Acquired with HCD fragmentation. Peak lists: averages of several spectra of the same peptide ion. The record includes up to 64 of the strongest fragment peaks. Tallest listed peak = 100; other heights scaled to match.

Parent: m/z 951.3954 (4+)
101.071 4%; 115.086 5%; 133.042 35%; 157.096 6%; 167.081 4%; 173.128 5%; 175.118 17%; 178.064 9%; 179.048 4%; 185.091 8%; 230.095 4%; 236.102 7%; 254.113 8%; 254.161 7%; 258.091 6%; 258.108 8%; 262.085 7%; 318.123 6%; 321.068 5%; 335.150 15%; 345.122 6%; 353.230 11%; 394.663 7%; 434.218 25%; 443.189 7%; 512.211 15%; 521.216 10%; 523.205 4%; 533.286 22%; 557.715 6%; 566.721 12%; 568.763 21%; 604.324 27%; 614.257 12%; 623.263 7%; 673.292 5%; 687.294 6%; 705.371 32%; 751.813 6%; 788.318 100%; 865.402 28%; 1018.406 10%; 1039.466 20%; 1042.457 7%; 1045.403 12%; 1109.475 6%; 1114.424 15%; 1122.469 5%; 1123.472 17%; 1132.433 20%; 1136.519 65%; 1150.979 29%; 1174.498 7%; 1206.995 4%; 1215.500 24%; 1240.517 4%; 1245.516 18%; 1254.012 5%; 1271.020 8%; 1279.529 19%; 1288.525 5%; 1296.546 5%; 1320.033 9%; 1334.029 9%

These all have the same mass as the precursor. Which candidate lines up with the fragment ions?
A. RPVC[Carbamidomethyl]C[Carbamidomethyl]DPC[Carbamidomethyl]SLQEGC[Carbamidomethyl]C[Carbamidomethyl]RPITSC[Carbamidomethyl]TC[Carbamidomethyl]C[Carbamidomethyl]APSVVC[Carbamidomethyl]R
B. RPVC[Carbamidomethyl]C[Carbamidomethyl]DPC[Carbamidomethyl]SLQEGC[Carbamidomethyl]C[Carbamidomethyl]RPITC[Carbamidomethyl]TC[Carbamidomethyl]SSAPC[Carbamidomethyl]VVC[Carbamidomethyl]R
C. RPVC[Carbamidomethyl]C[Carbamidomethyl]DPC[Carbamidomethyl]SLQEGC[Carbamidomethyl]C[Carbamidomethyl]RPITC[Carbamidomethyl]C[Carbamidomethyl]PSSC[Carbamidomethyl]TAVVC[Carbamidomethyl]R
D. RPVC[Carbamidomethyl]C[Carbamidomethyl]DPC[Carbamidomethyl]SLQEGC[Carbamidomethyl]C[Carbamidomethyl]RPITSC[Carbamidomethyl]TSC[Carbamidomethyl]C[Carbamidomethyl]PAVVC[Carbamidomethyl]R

The answer is C. Matched fragment ions of the b and y series: 25 for A, 27 for B, 34 for C and 26 for D.

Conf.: 0.99
Fragment assignments: 101.071 immonium Q, 133.042 immonium C(cam), 157.096 int(PS-CO), 167.081 int(PS-H2O), 175.118 y1, 185.091 int(PS), 230.095 int(PC[Carbamidomethyl]-CO), 254.161 b2, 258.091 int(PC[Carbamidomethyl]), 258.108 int(QE), 262.085 int(TC[Carbamidomethyl]), 318.123 y2-NH3, 321.068 int(C[Carbamidomethyl]C[Carbamidomethyl]), 335.150 y2, 345.122 int(PC[Carbamidomethyl]S), 353.230 b3, 394.663 b6++, 434.218 y3, 443.189 b7++, 523.205 b8++, 533.286 y4, 557.715 b9-H2O++, 566.721 b9++, 568.763 y10++, 604.324 y5, 614.257 b10-H2O++, 623.263 b10++, 673.292 b5, 687.294 b11++, 705.371 y6, 751.813 b12++, 788.318 b6, 865.402 y7, 1018.406 b16++, 1039.466 y9, 1042.457 y17++, 1045.403 b8, 1114.424 b9-H2O, 1122.469 y18++, 1123.472 b18++, 1132.433 b9, 1136.519 y10, 1150.979 y19++, 1206.995 y20-NH3++, 1215.500 y20++, 1245.516 b10, 1254.012 b20++, 1271.020 y21-NH3++, 1279.529 y21++, 1296.546 y11, 1334.029 b21++